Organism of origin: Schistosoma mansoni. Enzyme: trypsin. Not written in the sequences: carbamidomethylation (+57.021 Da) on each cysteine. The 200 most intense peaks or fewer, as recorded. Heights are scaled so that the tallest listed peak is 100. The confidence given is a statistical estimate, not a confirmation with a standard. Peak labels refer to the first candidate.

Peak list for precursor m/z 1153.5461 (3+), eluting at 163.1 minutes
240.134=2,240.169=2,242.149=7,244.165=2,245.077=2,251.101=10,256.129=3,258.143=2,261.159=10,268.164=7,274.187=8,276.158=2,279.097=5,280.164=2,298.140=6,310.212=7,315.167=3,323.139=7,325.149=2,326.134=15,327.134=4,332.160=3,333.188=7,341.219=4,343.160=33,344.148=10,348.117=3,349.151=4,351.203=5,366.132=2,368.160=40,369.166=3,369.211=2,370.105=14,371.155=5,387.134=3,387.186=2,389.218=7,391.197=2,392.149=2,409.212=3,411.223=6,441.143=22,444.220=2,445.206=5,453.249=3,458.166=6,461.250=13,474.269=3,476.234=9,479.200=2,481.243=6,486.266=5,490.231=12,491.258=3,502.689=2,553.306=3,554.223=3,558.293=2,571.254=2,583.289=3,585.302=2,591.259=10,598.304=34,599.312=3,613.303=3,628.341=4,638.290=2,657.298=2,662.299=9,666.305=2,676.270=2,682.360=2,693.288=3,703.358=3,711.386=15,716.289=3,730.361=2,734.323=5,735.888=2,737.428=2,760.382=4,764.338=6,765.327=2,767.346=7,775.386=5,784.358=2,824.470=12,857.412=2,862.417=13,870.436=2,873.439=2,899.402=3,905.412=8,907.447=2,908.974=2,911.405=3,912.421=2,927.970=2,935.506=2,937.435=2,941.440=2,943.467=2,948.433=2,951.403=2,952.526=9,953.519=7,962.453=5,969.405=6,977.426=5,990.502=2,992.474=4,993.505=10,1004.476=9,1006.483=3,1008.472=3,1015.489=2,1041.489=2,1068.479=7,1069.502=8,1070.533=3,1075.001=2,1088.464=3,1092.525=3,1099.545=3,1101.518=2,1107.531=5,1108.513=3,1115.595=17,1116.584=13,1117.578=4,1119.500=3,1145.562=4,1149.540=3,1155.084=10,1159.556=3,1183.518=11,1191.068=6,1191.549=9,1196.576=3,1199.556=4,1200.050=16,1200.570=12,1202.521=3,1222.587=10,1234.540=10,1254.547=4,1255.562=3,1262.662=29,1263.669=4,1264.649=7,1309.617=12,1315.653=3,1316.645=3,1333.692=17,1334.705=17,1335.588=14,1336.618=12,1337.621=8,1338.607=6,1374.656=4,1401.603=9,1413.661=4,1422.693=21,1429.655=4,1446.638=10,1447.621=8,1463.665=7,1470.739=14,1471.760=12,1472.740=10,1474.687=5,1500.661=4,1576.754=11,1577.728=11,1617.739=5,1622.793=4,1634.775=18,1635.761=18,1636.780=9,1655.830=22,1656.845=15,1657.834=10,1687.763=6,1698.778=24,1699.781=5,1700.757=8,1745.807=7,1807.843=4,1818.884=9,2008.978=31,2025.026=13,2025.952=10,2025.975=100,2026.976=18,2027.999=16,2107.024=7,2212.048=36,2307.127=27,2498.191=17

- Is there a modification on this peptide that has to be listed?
  Yes. To report: deamidation on N17.

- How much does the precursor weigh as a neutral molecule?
  3457.616 Da, where the mass equals 3 times (m/z − 1.00728).

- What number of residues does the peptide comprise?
  Residues: 31.

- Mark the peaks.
  y3 +GTR = 333.188, y4 +Q = 461.250, y5 +H = 598.304, y6 +I = 711.386, y7 +L = 824.470, y8 +Q = 952.526, y9 +Y = 1115.595, y9++ = 558.293, y10 +F = 1262.662, y11 +A = 1333.692, y12 +H = 1470.739, y12++ = 735.888, y14 +GQ = 1655.830, y18 = 2025.975, y20 +GE = 2212.048, y21++ +W = 1199.556, b3 +EVD = 344.148, b9 = 962.453, b25++ = 1374.656, y4-NH3 = 444.220, y8-NH3 = 935.506, y18-NH3 = 2008.978, y18-H2O++ = 1004.476, y19-NH3++ = 1069.502, y21-NH3++ = 1191.068, b3-H2O = 326.134, int(TGP) = 256.129, int(GPI) = 268.164, int(PIV) = 310.212, int(STGP) = 343.160, int(TGPI) = 369.211, int(PGTN[+0.9840]) = 371.155, b3-H2O isotope = 327.134, y5 isotope = 599.312, y10 isotope = 1263.669, y11 isotope = 1334.705, y14 isotope = 1656.845, y18 isotope = 2026.976

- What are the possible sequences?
  EVDYSTGPIVWGEPGTN[+0.9840]GQHAFYQLIHQGTR (0.90)

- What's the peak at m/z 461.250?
  Peak m/z 461.250 -> y4: the last 4 residues (QGTR), charge 1+.

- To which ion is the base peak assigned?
  m/z 2025.975 corresponds to y18, i.e. the last 18 residues (PGTNGQHAFYQLIHQGTR), charge 1+.